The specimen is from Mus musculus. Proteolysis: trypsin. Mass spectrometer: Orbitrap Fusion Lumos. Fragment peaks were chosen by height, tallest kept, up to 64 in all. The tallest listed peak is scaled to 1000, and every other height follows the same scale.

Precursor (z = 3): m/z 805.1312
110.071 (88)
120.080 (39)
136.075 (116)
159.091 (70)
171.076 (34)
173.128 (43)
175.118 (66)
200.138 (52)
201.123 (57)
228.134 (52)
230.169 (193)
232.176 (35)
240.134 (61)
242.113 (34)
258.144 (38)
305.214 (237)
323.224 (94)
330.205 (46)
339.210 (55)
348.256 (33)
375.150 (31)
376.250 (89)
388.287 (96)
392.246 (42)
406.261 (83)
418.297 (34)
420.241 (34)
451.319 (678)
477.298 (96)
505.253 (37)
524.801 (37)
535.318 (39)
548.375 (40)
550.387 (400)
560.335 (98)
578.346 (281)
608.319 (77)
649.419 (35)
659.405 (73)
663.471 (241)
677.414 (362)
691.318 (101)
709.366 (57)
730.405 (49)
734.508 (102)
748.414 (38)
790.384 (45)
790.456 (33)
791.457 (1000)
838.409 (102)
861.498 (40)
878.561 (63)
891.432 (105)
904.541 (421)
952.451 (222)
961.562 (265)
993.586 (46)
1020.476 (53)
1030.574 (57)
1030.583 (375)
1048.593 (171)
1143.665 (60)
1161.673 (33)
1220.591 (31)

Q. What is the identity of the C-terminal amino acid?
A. Lysine (K).

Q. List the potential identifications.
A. (tmtpro)-ATTVNIGSISTADGSALVK(tmtpro) 0.99

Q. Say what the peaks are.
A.
- internal TV-CO, 173.128
- internal NI-CO, 200.138
- internal TV, 201.123
- internal NI, 228.134
- internal IGS-H2O, 240.134
- internal IGS, 258.144
- intact tag, 305.214
- a1, 348.256
- internal STAD, 375.150
- b1, 376.250
- y1, 451.319
- b2, 477.298
- y2, 550.387
- b3-H2O, 560.335
- b3, 578.346
- a4, 649.419
- b4-H2O, 659.405
- y3, 663.471
- b4, 677.414
- y4, 734.508
- b5, 791.457
- y6, 878.561
- b6, 904.541
- b7, 961.562
- y7, 993.586
- b8-H2O, 1030.583
- b8, 1048.593
- b9-H2O, 1143.665
- b9, 1161.673

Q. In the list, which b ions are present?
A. b1, b2, b3, b4, b5, b6, b7, b8 and b9.